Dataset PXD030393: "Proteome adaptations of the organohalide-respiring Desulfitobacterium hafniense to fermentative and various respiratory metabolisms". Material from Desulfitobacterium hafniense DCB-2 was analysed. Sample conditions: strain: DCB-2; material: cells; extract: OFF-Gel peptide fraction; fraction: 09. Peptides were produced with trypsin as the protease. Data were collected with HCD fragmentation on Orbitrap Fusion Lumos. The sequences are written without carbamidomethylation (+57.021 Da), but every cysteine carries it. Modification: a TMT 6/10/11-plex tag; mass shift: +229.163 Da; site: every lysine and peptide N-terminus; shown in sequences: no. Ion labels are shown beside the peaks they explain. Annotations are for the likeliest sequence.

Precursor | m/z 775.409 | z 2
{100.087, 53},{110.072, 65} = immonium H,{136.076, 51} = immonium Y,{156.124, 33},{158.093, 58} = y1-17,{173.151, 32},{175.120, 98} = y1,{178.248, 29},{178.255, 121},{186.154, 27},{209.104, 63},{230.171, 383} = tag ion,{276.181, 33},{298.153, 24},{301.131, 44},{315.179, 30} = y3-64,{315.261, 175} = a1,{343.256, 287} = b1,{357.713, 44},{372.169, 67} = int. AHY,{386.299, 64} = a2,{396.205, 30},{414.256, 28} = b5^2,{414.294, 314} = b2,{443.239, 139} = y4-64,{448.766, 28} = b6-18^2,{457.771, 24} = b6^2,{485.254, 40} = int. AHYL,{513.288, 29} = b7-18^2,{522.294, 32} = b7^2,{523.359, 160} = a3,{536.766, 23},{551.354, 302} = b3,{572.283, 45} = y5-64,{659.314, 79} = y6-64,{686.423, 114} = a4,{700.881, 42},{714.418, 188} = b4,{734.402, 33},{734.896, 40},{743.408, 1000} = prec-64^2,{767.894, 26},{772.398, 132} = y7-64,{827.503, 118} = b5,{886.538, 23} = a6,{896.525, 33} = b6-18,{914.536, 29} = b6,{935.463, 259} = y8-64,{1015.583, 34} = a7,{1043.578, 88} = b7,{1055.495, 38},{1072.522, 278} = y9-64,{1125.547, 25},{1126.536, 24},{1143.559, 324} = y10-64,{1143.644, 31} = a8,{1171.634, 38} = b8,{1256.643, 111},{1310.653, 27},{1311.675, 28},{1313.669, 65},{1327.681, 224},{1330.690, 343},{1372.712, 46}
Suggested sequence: LAHYLSEQGM[Oxidation]R
Estimated confidence: secure
Modifications: oxidation on M10
Bond coverage: 9 of 10
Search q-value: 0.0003
Source protein: Cobyrinic acid ac-diamide synthase (Dhaf_2799, B8FXA4)
Location: 20-30
Order taken from the database: G9-M10